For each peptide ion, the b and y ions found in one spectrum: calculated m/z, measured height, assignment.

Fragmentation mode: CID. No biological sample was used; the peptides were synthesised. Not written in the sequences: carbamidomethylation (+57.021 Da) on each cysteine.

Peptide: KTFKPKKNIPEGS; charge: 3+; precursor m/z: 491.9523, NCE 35
```text
	673.377 / 100 = y12++
	486.803 / 65 = b8++
	656.393 / 20 = b11++
	389.167 / 11 = y4
	622.854 / 11 = y11++
	684.904 / 11 = b12++
	543.345 / 7 = b9++
	591.872 / 5 = b10++
	969.536 / 4 = y9
	163.071 / 2 = y2
	549.319 / 2 = y10++
	505.313 / 1 = b4
	744.389 / 1 = y7
```

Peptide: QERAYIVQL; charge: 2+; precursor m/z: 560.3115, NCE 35
```text
	494.764 / 100 = b8++
	860.462 / 38 = b7
	761.394 / 23 = b6
	260.160 / 15 = y2
	430.735 / 15 = b7++
	485.247 / 14 = b4
	243.127 / 11 = b4++
	359.229 / 9 = y3
	648.310 / 5 = b5
	472.313 / 4 = y4
	988.521 / 3 = b8
	381.201 / 2 = b6++
	862.515 / 1 = y7
```

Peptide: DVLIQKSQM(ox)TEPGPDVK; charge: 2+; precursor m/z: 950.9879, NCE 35
```text
	612.335 / 100 = y6
	1289.641 / 55 = b11
	1204.551 / 46 = y11
	893.474 / 42 = y16++
	1655.795 / 38 = b15
	843.940 / 22 = y15++
	1332.646 / 22 = y12
	912.515 / 20 = b8
	842.425 / 17 = y8
	328.187 / 15 = b3
	722.361 / 15 = b13++
	787.398 / 14 = y14++
	989.461 / 11 = y9
	441.271 / 9 = b4
	730.856 / 9 = y13++
	877.935 / 9 = b16++
	1460.705 / 9 = y13
	784.456 / 8 = b7
	1443.715 / 8 = b13
	458.261 / 7 = y4
	1059.550 / 7 = b9
	515.282 / 6 = y5
	1117.519 / 6 = y10
	1160.598 / 6 = b10
	569.329 / 5 = b5
	741.378 / 5 = y7
	770.887 / 5 = b14++
	697.424 / 3 = b6
	421.716 / 2 = y8++
	666.827 / 2 = y12++
	693.850 / 2 = b12++
	1573.789 / 2 = y14
	1754.863 / 2 = b16
```